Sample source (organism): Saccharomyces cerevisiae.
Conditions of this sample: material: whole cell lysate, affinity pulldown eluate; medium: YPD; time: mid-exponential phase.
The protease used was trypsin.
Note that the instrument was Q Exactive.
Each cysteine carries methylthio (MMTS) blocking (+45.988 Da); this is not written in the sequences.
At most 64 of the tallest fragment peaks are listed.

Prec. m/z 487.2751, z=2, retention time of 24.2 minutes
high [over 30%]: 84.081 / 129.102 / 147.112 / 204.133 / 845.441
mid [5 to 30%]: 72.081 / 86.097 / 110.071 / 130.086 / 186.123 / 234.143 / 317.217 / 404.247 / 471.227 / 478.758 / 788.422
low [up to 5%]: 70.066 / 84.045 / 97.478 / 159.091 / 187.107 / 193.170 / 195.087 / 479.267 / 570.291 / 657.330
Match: KGGNNVSLGK, almost certain
Modified residues: none; Theoretical neutral mass: 972.5352 Da; Share of listed intensity explained: 86%; Cleavages seen: 7 of 9; From protein: NADPH--cytochrome P450 reductase (NCP1, P16603); Residues: 564-573; Taxon: Saccharomyces cerevisiae; Residues the ladder does not order: G3-N5
Assigned peaks:
72.081  Imm-V
84.081  Imm-K-NH3
86.097  Imm-L/I
129.102  y(1)-H2O
130.086  y(1)-NH3
147.112  y(1)
186.123  b(2)
187.107  y(2)-NH3
204.133  y(2)
317.217  y(3)
404.247  y(4)
471.227  b(5)
478.758  precursor-NH3^2
570.291  b(6)
657.330  b(7)
788.422  y(8)
845.441  y(9)